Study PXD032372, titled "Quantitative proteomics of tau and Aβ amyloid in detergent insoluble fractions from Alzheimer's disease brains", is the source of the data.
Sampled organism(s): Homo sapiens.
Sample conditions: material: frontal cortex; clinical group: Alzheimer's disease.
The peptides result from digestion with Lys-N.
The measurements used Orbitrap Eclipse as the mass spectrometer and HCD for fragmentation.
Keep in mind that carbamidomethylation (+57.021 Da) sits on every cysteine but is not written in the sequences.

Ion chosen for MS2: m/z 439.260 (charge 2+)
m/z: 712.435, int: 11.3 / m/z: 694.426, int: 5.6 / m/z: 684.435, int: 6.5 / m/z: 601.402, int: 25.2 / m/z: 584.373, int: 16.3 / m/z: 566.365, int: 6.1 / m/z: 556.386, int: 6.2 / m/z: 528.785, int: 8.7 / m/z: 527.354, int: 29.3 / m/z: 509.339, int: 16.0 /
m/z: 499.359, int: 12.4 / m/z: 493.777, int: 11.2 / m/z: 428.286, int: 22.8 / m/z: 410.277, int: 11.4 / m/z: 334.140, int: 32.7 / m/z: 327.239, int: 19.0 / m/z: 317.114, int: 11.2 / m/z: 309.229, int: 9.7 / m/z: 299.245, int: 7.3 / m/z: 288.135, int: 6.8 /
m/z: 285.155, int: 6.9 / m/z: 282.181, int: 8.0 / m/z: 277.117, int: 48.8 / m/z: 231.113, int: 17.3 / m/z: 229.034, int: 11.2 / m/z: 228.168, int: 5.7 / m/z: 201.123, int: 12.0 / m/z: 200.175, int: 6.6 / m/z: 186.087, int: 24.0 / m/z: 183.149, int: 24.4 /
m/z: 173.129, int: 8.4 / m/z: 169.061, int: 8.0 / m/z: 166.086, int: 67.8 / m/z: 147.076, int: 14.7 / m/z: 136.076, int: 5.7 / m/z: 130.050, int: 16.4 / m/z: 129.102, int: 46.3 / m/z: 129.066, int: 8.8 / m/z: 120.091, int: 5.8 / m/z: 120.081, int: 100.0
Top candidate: KVVTVGQF
ID confidence: 99%
Elemental formula: C41H68N10O11
Source protein: Vacuolar protein sorting-associated protein 29 (VPS29, Q9UBQ0)
Precursor neutral mass: 876.505 Da
Annotation: 166.086 is y(1) | 228.168 is b(2) | 327.239 is b(3) | 428.286 is b(4) | 527.354 is b(5) | 584.373 is b(6) | 712.435 is b(7) | 277.117 is y(2)-NH3 | 334.140 is y(3)-NH3 | 309.229 is b(3)-H2O | 410.277 is b(4)-H2O | 509.339 is b(5)-H2O | 566.365 is b(6)-H2O | 694.426 is b(7)-H2O | 200.175 is a(2) | 299.245 is a(3) | 499.359 is a(5) | 684.435 is a(7) | 173.129 is VT-CO internal | 186.087 is GQ internal | 201.123 is VT internal | 285.155 is VGQ internal | 120.081 is imm F